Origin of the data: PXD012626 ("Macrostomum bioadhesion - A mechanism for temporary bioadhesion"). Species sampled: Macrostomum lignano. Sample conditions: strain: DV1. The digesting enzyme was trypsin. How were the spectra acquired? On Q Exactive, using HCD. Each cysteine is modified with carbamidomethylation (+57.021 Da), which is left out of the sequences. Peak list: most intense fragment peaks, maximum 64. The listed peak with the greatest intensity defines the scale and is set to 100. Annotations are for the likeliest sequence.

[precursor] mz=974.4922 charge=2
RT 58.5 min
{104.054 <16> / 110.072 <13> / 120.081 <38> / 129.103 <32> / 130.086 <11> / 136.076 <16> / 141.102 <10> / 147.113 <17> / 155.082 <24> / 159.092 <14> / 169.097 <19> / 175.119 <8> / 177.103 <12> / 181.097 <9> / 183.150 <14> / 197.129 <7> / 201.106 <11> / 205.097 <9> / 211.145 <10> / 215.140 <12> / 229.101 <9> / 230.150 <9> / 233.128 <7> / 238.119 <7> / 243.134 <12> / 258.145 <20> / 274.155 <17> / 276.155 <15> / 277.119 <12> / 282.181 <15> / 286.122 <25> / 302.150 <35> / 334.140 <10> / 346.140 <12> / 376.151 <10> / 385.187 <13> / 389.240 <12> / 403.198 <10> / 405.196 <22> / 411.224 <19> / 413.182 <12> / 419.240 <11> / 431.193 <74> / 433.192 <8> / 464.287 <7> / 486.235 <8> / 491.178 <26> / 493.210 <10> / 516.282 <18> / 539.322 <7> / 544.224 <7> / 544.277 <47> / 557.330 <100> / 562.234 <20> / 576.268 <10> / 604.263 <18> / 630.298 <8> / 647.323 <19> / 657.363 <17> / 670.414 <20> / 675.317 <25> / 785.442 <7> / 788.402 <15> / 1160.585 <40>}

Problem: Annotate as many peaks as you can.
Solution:
y1 +K: 147.113
y2 +E: 276.155
y3 +L: 389.240
y5 +PA: 557.330
y6 +L: 670.414
y7 +D: 785.442
y10 +PYD: 1160.585
b2 +MP: 229.101
b3 +G: 286.122
b4 +F: 433.192
b5 +E: 562.234
b6 +I: 675.317
b7 +I: 788.402
y1-H2O: 129.103
y1-NH3: 130.086
y2-H2O: 258.145
y5-H2O: 539.322
b5-H2O: 544.224
a2: 201.106
a4: 405.196
a6: 647.323
int. LPA: 282.181
int. PGF: 302.150
int. GFE: 334.140
int. PYD: 376.151
int. PALE: 411.224
int. PGFE: 431.193
int. PYDD: 491.178
int. PGFEI: 544.277
int. PYDDL: 604.263
int. PGFEII: 657.363
imm(M): 104.054
imm(F): 120.081
imm(Y): 136.076

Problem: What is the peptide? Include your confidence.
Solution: MPGFEIIPYDDLPALEK, 99%

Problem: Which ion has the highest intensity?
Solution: What appears at m/z 557.330 is y5, namely the last 5 residues (PALEK), charge 1+.

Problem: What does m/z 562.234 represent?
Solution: The peak at m/z 562.234 is b5: the first 5 residues (MPGFE), charge 1+.

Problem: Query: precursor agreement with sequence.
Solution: Since the calculated m/z is 974.4923, the error works out to -0.1 ppm.

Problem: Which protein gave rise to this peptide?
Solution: ornithine aminotransferase (A0A1I8IXN2), residues 817 to 833 (shared; other genes: 6).